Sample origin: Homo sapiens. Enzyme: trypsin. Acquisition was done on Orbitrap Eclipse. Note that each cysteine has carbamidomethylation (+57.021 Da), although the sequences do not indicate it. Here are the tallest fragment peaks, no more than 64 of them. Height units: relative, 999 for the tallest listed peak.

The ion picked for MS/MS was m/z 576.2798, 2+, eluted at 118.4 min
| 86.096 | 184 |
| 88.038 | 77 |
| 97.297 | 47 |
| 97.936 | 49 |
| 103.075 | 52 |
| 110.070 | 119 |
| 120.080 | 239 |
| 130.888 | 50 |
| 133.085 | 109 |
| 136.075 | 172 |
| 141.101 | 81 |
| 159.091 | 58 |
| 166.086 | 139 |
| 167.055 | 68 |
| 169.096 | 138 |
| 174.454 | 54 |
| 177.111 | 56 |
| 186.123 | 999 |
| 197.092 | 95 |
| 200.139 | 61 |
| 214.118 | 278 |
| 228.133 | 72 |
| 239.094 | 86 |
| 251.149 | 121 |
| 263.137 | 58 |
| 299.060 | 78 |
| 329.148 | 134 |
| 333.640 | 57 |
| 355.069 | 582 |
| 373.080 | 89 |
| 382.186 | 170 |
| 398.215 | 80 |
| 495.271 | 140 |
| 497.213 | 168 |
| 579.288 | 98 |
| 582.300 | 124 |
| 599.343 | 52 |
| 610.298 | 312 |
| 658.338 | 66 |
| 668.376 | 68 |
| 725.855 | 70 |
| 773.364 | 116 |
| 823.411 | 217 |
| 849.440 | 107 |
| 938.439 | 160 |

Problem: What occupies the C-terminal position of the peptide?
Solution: It is phenylalanine (F).

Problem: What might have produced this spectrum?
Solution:
- NVDPFHIYF | 98%

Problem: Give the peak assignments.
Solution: 86.096 = imm. L/I, 88.038 = imm. D, 110.070 = imm. H, 120.080 = imm. F, 136.075 = imm. Y, 166.086 = y1+, 186.123 = a2+, 197.092 = b2-NH3+, 214.118 = b2+, 251.149 = internal-HI, 329.148 = b3+, 382.186 = internal-PFH, 398.215 = internal-FHI, 495.271 = internal-PFHI, 497.213 = internal-DPFH, 579.288 = y4+, 823.411 = b7+, 938.439 = y7+

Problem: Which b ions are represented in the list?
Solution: b2, b3 and b7.

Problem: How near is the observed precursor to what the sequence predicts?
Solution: The theoretical m/z is 576.2796, which gives an error of +0.3 ppm.